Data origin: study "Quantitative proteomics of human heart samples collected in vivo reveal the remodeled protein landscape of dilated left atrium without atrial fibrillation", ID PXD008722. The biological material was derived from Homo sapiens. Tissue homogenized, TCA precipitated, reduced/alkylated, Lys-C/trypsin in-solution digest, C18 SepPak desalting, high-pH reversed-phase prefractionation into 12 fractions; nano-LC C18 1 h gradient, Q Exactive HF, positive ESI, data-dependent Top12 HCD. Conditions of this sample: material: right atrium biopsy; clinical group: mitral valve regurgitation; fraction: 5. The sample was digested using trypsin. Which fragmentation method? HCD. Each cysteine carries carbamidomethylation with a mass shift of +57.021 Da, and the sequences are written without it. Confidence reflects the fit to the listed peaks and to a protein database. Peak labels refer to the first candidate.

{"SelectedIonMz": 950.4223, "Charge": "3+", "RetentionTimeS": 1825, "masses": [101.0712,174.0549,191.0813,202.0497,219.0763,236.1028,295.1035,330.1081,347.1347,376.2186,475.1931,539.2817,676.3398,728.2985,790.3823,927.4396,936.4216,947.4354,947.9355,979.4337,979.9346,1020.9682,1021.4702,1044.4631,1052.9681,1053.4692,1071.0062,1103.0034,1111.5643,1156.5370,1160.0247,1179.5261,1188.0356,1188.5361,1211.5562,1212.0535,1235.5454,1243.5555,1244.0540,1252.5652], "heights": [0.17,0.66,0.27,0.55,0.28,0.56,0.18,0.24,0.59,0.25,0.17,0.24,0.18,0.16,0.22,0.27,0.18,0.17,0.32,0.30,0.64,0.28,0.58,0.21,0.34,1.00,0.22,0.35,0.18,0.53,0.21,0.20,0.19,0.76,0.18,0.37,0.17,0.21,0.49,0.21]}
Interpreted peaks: y3 +TQK (376.2186), y4 +Y (539.2817), y5 +H (676.3398), y6 +N (790.3823), y7 +H (927.4396), y9 +AL (1111.5643), y17^2 (1052.9681), y20^2 +GNV (1188.0356), b2 +W[Dioxidation]Q (347.1347), b3 +Q (475.1931), b8 (979.4337), y17-64^2 (1020.9682), y17-17^2 (1044.4631), y20-17^2 (1179.5261), y21-17^2 (1243.5555), b2-17 (330.1081), b6-17 (728.2985), a1 (191.0813), immonium Q (101.0712), y17-64^2+i (1021.4702), y21-17^2+i (1244.0540)
Interpretation: W[Dioxidation]QQGNVFSCSVM[Oxidation]HEALHNHYTQK
Reliability: uncertain, 40%
Competing matches: anything else [uncertain, 60%]
Observed mass: 2848.245 Da